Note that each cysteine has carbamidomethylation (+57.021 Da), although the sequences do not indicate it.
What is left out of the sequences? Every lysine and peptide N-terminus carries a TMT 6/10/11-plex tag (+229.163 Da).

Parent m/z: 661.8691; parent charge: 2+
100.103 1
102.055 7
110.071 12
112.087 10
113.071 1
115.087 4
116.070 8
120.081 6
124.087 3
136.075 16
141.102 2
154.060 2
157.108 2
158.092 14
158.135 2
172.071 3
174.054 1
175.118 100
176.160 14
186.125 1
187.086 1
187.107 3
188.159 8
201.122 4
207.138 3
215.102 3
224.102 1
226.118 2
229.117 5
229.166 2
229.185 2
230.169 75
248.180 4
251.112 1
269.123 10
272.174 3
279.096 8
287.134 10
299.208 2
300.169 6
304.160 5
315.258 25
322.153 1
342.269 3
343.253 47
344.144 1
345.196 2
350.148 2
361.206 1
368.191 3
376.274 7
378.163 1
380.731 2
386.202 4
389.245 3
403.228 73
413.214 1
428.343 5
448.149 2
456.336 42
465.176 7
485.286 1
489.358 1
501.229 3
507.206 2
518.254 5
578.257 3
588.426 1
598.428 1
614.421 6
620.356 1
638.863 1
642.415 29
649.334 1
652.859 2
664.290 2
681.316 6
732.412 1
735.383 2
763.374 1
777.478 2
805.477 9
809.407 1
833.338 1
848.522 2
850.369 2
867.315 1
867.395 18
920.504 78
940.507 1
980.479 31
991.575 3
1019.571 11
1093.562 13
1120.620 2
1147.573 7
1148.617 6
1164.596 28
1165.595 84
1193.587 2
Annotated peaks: 175.118: y1 +R | 304.160: y2 +E | 403.228: y3 +V | 518.254: y4 +D | 681.316: y5 +Y | 867.395: y6 +W | 980.479: y7 +L | 343.253: b1 +L | 456.336: b2 +L | 642.415: b3 +W | 805.477: b4 +Y | 920.504: b5 +D | 1019.571: b6 +V | 1148.617: b7 +E | 157.108: y1-H2O | 158.092: y1-NH3 | 287.134: y2-NH3 | 386.202: y3-NH3 | 501.229: y4-NH3 | 664.290: y5-NH3 | 850.369: y6-NH3 | 315.258: a1 | 428.343: a2 | 614.421: a3 | 777.478: a4 | 991.575: a6 | 1120.620: a7 | 652.859: precursor-H2O²⁺ | 187.107: internal-DV-CO | 201.122: internal-VE-CO | 215.102: internal-DV | 229.117: internal-VE | 272.174: internal-LW-CO | 279.096: internal-YD | 300.169: internal-LW | 322.153: internal-WY-CO | 344.144: internal-DVE | 350.148: internal-WY | 378.163: internal-YDV | 465.176: internal-WYD | 507.206: internal-YDVE | 578.257: internal-LWYD | 102.055: Imm-E | 112.087: Imm-R-NH3 | 136.075: Imm-Y | 230.169: intact tag
Rank 1: LLWYDVER, confident, 99%
Modifications: only the fixed ones
Formula: C60[13C]4H96N13[15N]O16
Monoisotopic mass: 1321.7233 Da
Mass error: +0.2 ppm
Explained intensity: 72%
Backbone bonds with an ion: 7 of 7
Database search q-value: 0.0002
Species: Nematostella vectensis

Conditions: Origin (species): Nematostella vectensis. Conditions of this sample: material: decellularized mesoglea (extracellular matrix). Proteins were subjected to digestion with trypsin. Instrument for these spectra: Q Exactive.